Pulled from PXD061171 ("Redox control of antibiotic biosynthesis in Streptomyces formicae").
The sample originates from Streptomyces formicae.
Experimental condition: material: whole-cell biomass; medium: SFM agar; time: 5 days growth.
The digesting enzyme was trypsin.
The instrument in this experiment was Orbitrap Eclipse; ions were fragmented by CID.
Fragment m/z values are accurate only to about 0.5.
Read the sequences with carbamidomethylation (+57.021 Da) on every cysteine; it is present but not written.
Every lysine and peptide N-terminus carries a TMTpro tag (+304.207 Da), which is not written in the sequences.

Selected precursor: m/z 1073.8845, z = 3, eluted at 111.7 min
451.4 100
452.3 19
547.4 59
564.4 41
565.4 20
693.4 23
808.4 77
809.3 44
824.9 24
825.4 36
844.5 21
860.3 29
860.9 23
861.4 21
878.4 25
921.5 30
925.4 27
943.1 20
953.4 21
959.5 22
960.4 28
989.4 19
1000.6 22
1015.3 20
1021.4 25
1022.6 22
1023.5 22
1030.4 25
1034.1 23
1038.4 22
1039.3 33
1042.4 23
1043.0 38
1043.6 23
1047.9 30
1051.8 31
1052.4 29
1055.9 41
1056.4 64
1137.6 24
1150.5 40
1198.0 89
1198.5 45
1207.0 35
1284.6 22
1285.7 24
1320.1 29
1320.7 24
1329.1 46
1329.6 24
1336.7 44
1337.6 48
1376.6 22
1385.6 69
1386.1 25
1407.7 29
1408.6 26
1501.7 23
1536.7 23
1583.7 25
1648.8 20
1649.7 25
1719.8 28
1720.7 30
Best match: ELPSLDDDFAQLASEFDTLDELK (99%)
Mods: only the fixed ones | Formula: C131[13C]14H225N27[15N]4O50 | Theoretical neutral mass: 3218.6368 Da | Intensity explained: 51% | Bonds covered: 14 of 22 | From protein: Trigger factor (tig, A0A291Q7S0) | Position in protein: 241-263 | Taxon: Streptomyces formicae | Order not fixed by the main ion series: E1-L2, P3-L5, D6-F9, Q11-L12, S14-E15
Fragment ions: {"451.4": "y1", "564.4": "y2", "693.4": "y3", "808.4": "y4", "921.5": "y5", "1022.6": "y6", "1137.6": "y7", "1284.6": "y8", "1337.6": "y21^2", "547.4": "b2", "844.5": "b5", "1336.7": "b9", "1407.7": "b10", "1648.8": "b12", "825.4": "b12^2", "1719.8": "b13", "860.3": "b13^2", "1042.4": "b16^2", "1150.5": "b18^2", "1207.0": "b19^2", "1329.1": "b21^2", "1385.6": "b22^2", "959.5": "b6 or b15-H2O^2", "452.3": "y1 13C", "565.4": "y2 13C", "809.3": "y4 13C", "1408.6": "b10 13C", "1649.7": "b12 13C", "1720.7": "b13 13C"}